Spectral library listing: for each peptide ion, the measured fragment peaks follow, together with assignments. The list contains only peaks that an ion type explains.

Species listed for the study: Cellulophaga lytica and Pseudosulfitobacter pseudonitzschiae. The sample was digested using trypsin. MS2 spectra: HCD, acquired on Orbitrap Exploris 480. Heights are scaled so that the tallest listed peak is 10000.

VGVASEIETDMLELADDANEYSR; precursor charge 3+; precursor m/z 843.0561
<pre>
'102.055','981' imm. E
'104.053','1733' imm. M
'129.102','1205' a2
'228.136','1256' internal GVA
'243.135','1274' internal EI
'262.154','1035' y2
'425.215','1316' y3
'543.277','958' b6
'656.362','1764' b7
'668.304','1953' y5
'739.340','3293' y6
'854.366','3657' y7
'886.457','974' b9
'969.396','10000' y8
'983.468','1146' b10-H2O
'1001.477','4885' b10
'1040.430','8789' y9
'1132.520','4512' b11
'1153.507','3918' y10
'1282.557','1633' y11
'1374.657','2224' b13
</pre>
Certainty: 0.98

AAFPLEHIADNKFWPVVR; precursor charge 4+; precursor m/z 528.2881
<pre>
'110.071','566' imm. H
'115.087','2725' a2
'120.081','10000' imm. F
'143.081','1541' b2
'159.092','692' imm. W
'175.119','988' y1
'183.149','879' internal PL-CO
'211.145','434' internal PL
'223.156','548' internal HI-CO
'235.659','668' y4 2+
'245.129','825' internal FP
'251.152','427' internal HI
'340.186','647' internal PLE
'380.190','472' internal LEH
'456.000','749' y15 4+
'470.309','6450' y4
'477.246','1091' internal PLEH
'523.299','656' y8 2+
'607.665','3037' y15 3+
'656.388','4326' y5
'656.689','872' y16 3+
'672.875','685' y11 2+
'741.408','1219' y12 2+
'803.459','3386' y6
'805.928','956' y13 2+
'862.463','978' y14 2+
'910.997','680' y15 2+
'1231.658','528' y10
</pre>
Certainty: 0.99

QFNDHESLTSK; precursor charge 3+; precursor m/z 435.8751
<pre>
'102.055','1607' imm. E
'110.072','1116' imm. H
'120.081','4685' imm. F
'129.102','10000' y1-H2O
'130.086','4004' y1-NH3
'147.113','6598' y1
'216.135','762' y2-H2O
'234.146','1633' y2
'312.630','742' b5-H2O 2+
'335.193','1173' y3
'401.211','1324' y7 2+
'420.669','872' b7-H2O 2+
'430.201','870' precursor-NH3 3+
'458.722','966' y8 2+
'487.196','829' b4-H2O
'507.230','764' y9-NH3 2+
'515.743','1370' y9 2+
'535.315','1317' y5
'664.351','1578' y6
</pre>
Certainty: 0.99